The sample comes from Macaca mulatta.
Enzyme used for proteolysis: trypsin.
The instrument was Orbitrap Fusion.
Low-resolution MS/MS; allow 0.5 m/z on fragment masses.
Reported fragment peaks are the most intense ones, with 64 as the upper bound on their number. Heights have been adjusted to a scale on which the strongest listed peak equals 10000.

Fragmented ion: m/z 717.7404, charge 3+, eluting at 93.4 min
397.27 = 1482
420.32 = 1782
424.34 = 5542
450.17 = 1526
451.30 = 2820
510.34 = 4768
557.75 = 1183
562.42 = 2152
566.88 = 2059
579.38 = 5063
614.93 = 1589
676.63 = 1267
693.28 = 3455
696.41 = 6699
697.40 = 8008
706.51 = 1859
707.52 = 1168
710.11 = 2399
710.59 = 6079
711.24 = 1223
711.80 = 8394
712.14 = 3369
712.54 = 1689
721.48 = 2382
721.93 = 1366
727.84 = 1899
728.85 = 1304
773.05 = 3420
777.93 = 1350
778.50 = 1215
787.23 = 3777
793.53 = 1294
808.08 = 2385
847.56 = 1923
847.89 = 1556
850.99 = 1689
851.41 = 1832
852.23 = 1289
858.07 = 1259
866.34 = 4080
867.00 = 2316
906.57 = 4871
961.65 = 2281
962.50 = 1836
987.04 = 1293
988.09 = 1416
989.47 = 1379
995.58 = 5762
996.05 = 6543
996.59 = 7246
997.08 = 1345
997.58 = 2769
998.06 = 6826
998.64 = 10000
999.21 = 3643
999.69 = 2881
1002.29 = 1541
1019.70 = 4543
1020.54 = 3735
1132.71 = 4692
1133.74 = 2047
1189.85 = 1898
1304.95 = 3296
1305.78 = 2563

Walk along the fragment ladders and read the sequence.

Precursor m/z 717.7404 at 3+ works out to 2150.199 Da neutral mass.

y-ion series, C-terminus onward, starting at 19.018 (water plus a proton):
y1 451.30: +432.28 = K(+304.21)
y2 579.38: +128.08 = Q
y3 710.59: +131.21 = M
y4 847.56: +136.97 = H
Gap from the last y ion to MH+: 1303.65 = an open gap

For the b series, read from the N-terminus and start from a proton (1.007):
b1 420.32: +419.31 = D with the terminal +304.21
b3 696.41: +276.09 = perhaps E + F, or E + M(+15.99), or L/I + Y (order unknown)
b4 793.53: +97.12 = P
b5 906.57: +113.04 = L/I
b(n) 1189.85: +283.28 = perhaps P + W (order unknown)
b(n) 1304.95: +115.10 = D

Result: [TMTpro]-D<276.09>PL<283.28>DHMQK[TMTpro], incomplete where a mass is shown. Any L could be I.

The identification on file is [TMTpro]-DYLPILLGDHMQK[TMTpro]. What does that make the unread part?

The gap of 276.09 is YL, calculated 276.147.
The gap of 283.28 is LLG, calculated 283.190.
The whole peptide comes to 2150.205 Da, against 2150.199 measured.

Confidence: firm
Peak assignments:
420.32 b1+
424.34 y4++
451.30 y1+
510.34 y6++ or b6++
562.42 y2-NH3+
566.88 y7++ or b7++
579.38 y2+
696.41 b3+
710.59 y3+
711.80 p-H2O+++
721.48 b10++
777.93 b11-H2O++
787.23 b11++
793.53 b4+
847.56 y4+
851.41 b12++
866.34 y12++
906.57 b5+
1019.70 b6+ or y6+
1132.71 y7+ or b7+
1189.85 b8+
1304.95 b9+
1305.78 b9+ isotope